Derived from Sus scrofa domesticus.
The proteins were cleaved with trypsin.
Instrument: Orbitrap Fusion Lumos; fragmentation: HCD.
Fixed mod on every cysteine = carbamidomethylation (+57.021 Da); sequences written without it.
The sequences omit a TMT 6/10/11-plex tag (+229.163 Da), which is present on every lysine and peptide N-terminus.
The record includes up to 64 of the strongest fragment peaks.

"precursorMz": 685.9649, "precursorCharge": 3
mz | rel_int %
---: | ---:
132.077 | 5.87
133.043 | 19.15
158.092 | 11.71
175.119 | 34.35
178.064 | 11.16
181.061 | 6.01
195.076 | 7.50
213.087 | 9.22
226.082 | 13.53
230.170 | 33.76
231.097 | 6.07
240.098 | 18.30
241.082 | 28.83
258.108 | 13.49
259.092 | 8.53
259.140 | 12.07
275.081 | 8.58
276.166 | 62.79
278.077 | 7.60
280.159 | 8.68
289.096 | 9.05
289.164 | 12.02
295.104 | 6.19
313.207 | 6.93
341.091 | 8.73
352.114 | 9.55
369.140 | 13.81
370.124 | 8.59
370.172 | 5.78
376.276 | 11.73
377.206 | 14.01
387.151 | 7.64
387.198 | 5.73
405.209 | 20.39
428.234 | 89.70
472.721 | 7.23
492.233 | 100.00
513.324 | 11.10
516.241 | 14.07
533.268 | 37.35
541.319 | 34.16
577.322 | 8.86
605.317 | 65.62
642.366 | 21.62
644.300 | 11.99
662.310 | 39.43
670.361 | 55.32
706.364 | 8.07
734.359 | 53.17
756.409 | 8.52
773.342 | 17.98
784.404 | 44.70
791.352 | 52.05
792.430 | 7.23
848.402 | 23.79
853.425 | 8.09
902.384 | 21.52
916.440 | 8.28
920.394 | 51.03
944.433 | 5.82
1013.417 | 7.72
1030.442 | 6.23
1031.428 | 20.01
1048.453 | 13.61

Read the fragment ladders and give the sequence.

With m/z 685.9649 and charge 3+, the precursor has a neutral mass of 2054.873 Da.

From the C-terminus, the y series, with water plus one proton (19.018) as its origin:
y1 175.119: +156.101 = R
y2 276.166: +101.047 = T
y3 405.209: +129.043 = E
y4 533.268: +128.059 = Q
y5 662.310: +129.042 = E
y6 791.352: +129.042 = E
y7 920.394: +129.042 = E
y8 1048.453: +128.059 = Q
Subtracting the last y ion from MH+: 1007.43 = residues not identified by this step

b ladder, starting at 1.007 for a proton, read from the N-terminus:
b1 377.206: +376.199 = M(+15.99) with the terminal +229.16
b2 492.233: +115.027 = D
b3 605.317: +113.084 = L/I
b4 734.359: +129.042 = E
b5 848.402: +114.043 = N

Between the cleavages of b 848.402 and y 1048.453, by the precursor mass: 160.03 = C(+57.02)

Matched to M(+15.99)DLENCQEEEQETR, 2054.872 Da calc. The steps do not tell L from I, so the letters chosen there are not shown by the ladders.

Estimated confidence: secure, 99%
Peaks accounted for:
133.04: imm. C(cam)
158.09: y1-17
175.12: y1
213.09: internal ET-18
230.17: intact tag
231.10: internal ET
240.10: internal QE-18
241.08: internal EE-18
258.11: internal QE
259.09: internal EE
259.14: y2-17
275.08: internal NC
276.17: y2
289.10: internal CQ
369.14: internal QEE-18
377.21: b1
387.15: internal QEE
387.20: y3-18
405.21: y3
428.23: b2-64
492.23: b2
516.24: y4-17
533.27: y4
541.32: b3-64
577.32: a3
605.32: b3
644.30: y5-18
662.31: y5
670.36: b4-64
706.36: a4
734.36: b4
773.34: y6-18
784.40: b5-64
791.35: y6
848.40: b5
902.38: y7-18
920.39: y7
944.43: b6-64
1030.44: y8-18
1031.43: y8-17
1048.45: y8